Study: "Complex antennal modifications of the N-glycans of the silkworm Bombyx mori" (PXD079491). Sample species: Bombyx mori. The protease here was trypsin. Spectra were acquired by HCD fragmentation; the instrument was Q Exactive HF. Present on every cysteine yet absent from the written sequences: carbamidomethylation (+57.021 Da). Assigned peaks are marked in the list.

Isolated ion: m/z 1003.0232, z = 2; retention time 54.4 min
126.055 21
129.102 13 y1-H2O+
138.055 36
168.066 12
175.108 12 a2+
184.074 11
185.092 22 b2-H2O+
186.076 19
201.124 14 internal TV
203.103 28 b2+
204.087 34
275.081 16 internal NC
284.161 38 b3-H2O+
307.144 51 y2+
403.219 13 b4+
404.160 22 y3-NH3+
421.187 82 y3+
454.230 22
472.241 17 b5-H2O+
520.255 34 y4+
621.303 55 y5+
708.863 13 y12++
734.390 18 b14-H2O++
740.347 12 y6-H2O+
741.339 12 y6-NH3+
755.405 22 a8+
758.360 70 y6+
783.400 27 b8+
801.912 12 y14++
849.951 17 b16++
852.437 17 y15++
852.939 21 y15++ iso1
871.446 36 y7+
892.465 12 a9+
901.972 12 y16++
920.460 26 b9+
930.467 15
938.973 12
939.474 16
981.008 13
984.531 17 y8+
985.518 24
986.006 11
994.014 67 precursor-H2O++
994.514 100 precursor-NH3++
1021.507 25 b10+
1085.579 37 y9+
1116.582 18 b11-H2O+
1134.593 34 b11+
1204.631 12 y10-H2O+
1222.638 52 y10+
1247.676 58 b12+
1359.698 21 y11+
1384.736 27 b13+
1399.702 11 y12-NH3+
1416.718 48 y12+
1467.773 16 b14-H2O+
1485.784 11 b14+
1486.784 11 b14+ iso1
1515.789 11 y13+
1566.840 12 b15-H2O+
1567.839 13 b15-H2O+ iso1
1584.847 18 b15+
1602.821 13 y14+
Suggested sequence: TTVTSVGHHTIIHTVNCK - 99%
Formula: C85H141N27O27S | Monoisotopic mass: 2004.0211 Da | Precursor error: +5.4 ppm | Share of listed intensity explained: 85% | Backbone bonds with an ion: 15 of 17 | Precursor neutral mass: 2004.032 Da | Residues whose order the peaks leave open: C17-K18